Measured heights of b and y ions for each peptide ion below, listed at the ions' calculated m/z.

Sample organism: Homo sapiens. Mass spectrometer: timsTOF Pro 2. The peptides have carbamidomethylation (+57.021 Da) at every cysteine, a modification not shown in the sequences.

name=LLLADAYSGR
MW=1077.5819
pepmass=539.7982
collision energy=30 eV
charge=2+
m/z | norm. int. | Annotation
:--- | :--- | :---
227.18 | 84 | b_2
319.17 | 53 | y_3
340.26 | 82 | b_3
411.30 | 78 | b_4
482.24 | 106 | y_4
526.32 | 70 | b_5
553.27 | 68 | y_5
597.36 | 77 | b_6
668.30 | 658 | y_6
739.34 | 1000 | y_7
760.42 | 50 | b_7
852.42 | 630 | y_8
965.51 | 103 | y_9

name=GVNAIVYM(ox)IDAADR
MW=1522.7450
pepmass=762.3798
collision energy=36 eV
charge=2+
m/z | norm. int. | Annotation
:--- | :--- | :---
271.14 | 414 | b_3
290.15 | 270 | y_2
342.18 | 658 | b_4
432.22 | 180 | y_4
455.26 | 1000 | b_5
547.25 | 729 | y_5
554.33 | 685 | b_6
660.33 | 261 | y_6
717.39 | 396 | b_7
807.37 | 910 | y_7
864.43 | 234 | b_8
970.43 | 567 | y_8
977.51 | 532 | b_9
1069.50 | 243 | y_9
1163.58 | 423 | b_11
1182.58 | 90 | y_10
1234.61 | 478 | b_12
1367.66 | 270 | y_12

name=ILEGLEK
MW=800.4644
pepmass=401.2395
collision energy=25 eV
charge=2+
m/z | norm. int. | Annotation
:--- | :--- | :---
276.16 | 78 | y_2
389.24 | 99 | y_3
413.24 | 97 | b_4
446.26 | 203 | y_4
575.30 | 913 | y_5
655.37 | 68 | b_6
688.39 | 1000 | y_6

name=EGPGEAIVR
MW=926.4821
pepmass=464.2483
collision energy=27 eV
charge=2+
m/z | norm. int. | Annotation
:--- | :--- | :---
274.19 | 135 | y_2
284.12 | 118 | b_3
341.15 | 29 | b_4
387.27 | 122 | y_3
458.31 | 475 | y_4
470.19 | 146 | b_5
541.23 | 80 | b_6
587.35 | 300 | y_5
644.37 | 1000 | y_6
741.43 | 187 | y_7
798.45 | 80 | y_8

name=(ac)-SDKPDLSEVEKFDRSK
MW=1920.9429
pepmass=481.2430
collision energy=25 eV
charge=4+
m/z | norm. int. | Annotation
:--- | :--- | :---
505.27 | 1000 | y_4
569.30 | 562 | y_9(2+)
585.25 | 823 | b_5
612.81 | 750 | y_10(2+)
652.34 | 427 | y_5
698.34 | 583 | b_6
726.87 | 115 | y_12(2+)
775.40 | 635 | y_13(2+)
780.44 | 479 | y_6
785.37 | 385 | b_7
909.48 | 812 | y_7

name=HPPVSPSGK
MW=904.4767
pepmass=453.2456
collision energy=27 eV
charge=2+
m/z | norm. int. | Annotation
:--- | :--- | :---
235.12 | 332 | b_2
291.17 | 292 | y_3
388.22 | 288 | y_4
431.24 | 280 | b_4
475.25 | 563 | y_5
518.27 | 214 | b_5
574.32 | 363 | y_6
671.37 | 1000 | y_7
702.36 | 450 | b_7
759.38 | 201 | b_8
768.43 | 428 | y_8

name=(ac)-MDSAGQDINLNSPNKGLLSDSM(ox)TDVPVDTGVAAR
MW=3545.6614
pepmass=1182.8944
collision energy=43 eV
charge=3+
m/z | norm. int. | Annotation
:--- | :--- | :---
443.24 | 715 | y_9(2+)
447.15 | 350 | b_4
473.28 | 335 | y_5
504.18 | 215 | b_5
574.33 | 200 | y_6
632.23 | 65 | b_6
689.36 | 155 | y_7
717.85 | 265 | y_14(2+)
747.26 | 120 | b_7
775.36 | 245 | y_15(2+)
788.43 | 50 | y_8
814.37 | 315 | b_15(2+)
818.88 | 410 | y_16(2+)
860.35 | 285 | b_8
875.42 | 520 | y_17(2+)
885.48 | 1000 | y_9
899.43 | 175 | b_17(2+)
931.96 | 295 | y_18(2+)
955.97 | 400 | b_18(2+)
960.47 | 345 | y_19(2+)
974.39 | 205 | b_9
984.55 | 455 | y_10
999.48 | 200 | b_19(2+)
1024.52 | 380 | y_20(2+)
1081.54 | 335 | y_21(2+)
1087.47 | 425 | b_10
1100.51 | 175 | b_21(2+)
1173.58 | 255 | y_23(2+)
1174.03 | 370 | b_22(2+)
1200.62 | 285 | y_12
1201.52 | 65 | b_11
1224.55 | 75 | b_23(2+)
1230.61 | 390 | y_24(2+)
1282.07 | 245 | b_24(2+)
1287.15 | 50 | y_25(2+)
1288.55 | 260 | b_12
1331.60 | 200 | b_25(2+)
1344.17 | 325 | y_26(2+)
1400.71 | 275 | y_27(2+)
1429.66 | 235 | b_27(2+)
1434.69 | 215 | y_14
1458.22 | 385 | y_28(2+)

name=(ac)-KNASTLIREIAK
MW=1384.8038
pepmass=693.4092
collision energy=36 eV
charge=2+
m/z | norm. int. | Annotation
:--- | :--- | :---
443.22 | 111 | b_4
544.27 | 111 | b_5
616.38 | 302 | y_5
657.36 | 136 | b_6
729.46 | 413 | y_6
770.44 | 50 | b_7
842.55 | 127 | y_7
926.54 | 100 | b_8
943.59 | 1000 | y_8

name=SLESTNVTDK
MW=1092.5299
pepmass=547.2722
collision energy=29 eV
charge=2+
m/z | norm. int. | Annotation
:--- | :--- | :---
262.14 | 255 | y_2
330.17 | 209 | b_3
363.19 | 437 | y_3
462.26 | 186 | y_4
576.30 | 331 | y_5
632.29 | 270 | b_6
677.35 | 38 | y_6
731.36 | 281 | b_7
764.38 | 1000 | y_7
832.40 | 46 | b_8
893.42 | 844 | y_8
947.43 | 87 | b_9

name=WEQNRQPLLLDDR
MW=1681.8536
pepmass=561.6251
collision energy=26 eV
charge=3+
m/z | norm. int. | Annotation
:--- | :--- | :---
290.15 | 471 | y_2
316.13 | 378 | b_2
405.17 | 401 | y_3
421.24 | 326 | y_7(2+)
421.70 | 331 | b_6(2+)
444.19 | 58 | b_3
485.27 | 523 | y_8(2+)
518.26 | 477 | y_4
526.77 | 884 | b_8(2+)
563.32 | 279 | y_9(2+)
583.31 | 273 | b_9(2+)
620.34 | 337 | y_10(2+)
631.34 | 372 | y_5
684.37 | 1000 | y_11(2+)
744.43 | 320 | y_6
748.89 | 355 | y_12(2+)
754.88 | 436 | b_12(2+)
841.48 | 238 | y_7
842.39 | 436 | b_6
1052.53 | 192 | b_8

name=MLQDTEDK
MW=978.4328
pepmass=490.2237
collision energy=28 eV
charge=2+
m/z | norm. int. | Annotation
:--- | :--- | :---
245.13 | 205 | b_2
262.14 | 329 | y_2
373.19 | 233 | b_3
391.18 | 225 | y_3
488.22 | 96 | b_4
492.23 | 337 | y_4
607.26 | 233 | y_5
718.31 | 52 | b_6
735.32 | 1000 | y_6
833.33 | 265 | b_7
848.40 | 40 | y_7

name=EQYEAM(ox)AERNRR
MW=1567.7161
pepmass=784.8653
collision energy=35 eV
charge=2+
m/z | norm. int. | Annotation
:--- | :--- | :---
258.11 | 850 | b_2
550.21 | 650 | b_4
801.44 | 587 | y_6
948.48 | 675 | y_7
1019.52 | 1000 | y_8
1148.56 | 700 | y_9